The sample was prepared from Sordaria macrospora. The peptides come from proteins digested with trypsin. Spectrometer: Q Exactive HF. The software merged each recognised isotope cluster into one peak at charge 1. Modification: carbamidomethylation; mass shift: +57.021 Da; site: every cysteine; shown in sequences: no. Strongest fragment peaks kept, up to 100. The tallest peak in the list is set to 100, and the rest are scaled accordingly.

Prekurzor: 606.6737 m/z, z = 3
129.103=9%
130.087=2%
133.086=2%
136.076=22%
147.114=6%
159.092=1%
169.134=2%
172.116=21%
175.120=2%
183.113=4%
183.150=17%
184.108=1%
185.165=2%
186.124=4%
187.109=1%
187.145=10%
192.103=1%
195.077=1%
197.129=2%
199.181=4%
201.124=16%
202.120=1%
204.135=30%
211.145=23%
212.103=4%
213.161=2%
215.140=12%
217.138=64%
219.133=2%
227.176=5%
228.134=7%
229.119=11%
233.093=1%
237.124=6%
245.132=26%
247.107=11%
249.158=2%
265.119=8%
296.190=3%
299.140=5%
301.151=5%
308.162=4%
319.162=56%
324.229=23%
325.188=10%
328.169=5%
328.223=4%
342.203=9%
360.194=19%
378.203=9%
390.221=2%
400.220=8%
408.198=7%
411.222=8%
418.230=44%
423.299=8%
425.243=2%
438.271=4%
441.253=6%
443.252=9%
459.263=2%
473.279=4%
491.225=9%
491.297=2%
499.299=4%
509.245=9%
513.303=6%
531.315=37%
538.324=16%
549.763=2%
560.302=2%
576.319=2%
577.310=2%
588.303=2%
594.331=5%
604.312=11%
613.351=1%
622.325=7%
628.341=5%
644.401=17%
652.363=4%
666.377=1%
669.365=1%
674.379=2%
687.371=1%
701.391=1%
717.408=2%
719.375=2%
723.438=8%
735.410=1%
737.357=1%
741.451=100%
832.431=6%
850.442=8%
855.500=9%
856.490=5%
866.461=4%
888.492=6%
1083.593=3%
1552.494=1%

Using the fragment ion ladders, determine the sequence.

In neutral form, the 3+ precursor at m/z 606.6737 has a mass of 1816.999 Da.

Reading the y ions from the C-terminus, with water plus a proton (19.018) as the start:
y1 147.114: +128.096 = K
y2 204.135: +57.021 = G
y3 319.162: +115.027 = perhaps D
y4 418.230: +99.068 = V
y5 531.315: +113.085 = L/I
y6 644.401: +113.086 = L/I
y7 741.451: +97.050 = P
y8 855.500: +114.049 = N
y10 1083.593: +228.093 = a mass that would fit D + L/I, or E + V, or M + P, or N + N
How far from the last y ion to MH+? 734.41 = a stretch that the mass alone does not identify

b fragments, read from the N-terminus, starting with one proton (1.007):
b2 245.132: +244.125 = a mass that would fit F + P, or L/I + M
b3 408.198: +163.066 = Y
b4 509.245: +101.047 = T
b5 622.325: +113.080 = L/I
b6 735.410: +113.085 = L/I
b7 850.442: +115.032 = D

The complement of y 855.500 lies 113.07 from b 850.442: L/I

These steps get as far as [244.125]YTLLDLNPLLV[115.027]GK, leaving the gaps open. Each L may be isoleucine.

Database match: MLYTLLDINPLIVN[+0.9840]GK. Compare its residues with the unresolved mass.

244.125 Da is ML, whose residues add up to 244.125.
115.027 Da is N[+0.9840], whose residues add up to 115.027.
Calculated mass 1817.001 Da; observed 1816.999 Da.

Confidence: very high, 99%
Marked peaks: 129.103 is y1-H2O | 130.087 is y1-NH3 | 136.076 is Imm-Y | 147.114 is y1 | 183.150 is int. PL-CO | 184.108 is int. NP-CO | 185.165 is int. IV-CO | 186.124 is y2-H2O | 187.109 is y2-NH3 | 187.145 is int. TL-CO | 197.129 is int. TL-H2O | 199.181 is int. LL-CO | 201.124 is int. LD-CO | 204.135 is y2 | 211.145 is int. PL | 212.103 is int. NP | 213.161 is int. IV | 215.140 is int. TL | 217.138 is a2 | 227.176 is int. LL | 228.134 is int. IN | 229.119 is int. LD | 237.124 is int. YT-CO | 245.132 is b2 | 247.107 is int. YT-H2O | 265.119 is int. YT | 301.151 is y3-H2O | 319.162 is y3 | 324.229 is int. PLI | 325.188 is int. INP | 328.223 is int. TLL | 342.203 is int. LLD | 360.194 is int. LYT-H2O | 378.203 is int. LYT | 400.220 is y4-H2O | 408.198 is b3 | 418.230 is y4 | 423.299 is int. PLIV | 438.271 is int. INPL | 443.252 is int. TLLD | 491.225 is b4-H2O | 509.245 is b4 | 531.315 is y5 | 538.324 is int. PLIVN[+0.9840] | 594.331 is a5 | 604.312 is b5-H2O | 622.325 is b5 | 644.401 is y6 | 717.408 is b6-H2O | 735.410 is b6 | 741.451 is y7 | 832.431 is b7-H2O | 850.442 is b7 | 855.500 is y8 | 1083.593 is y10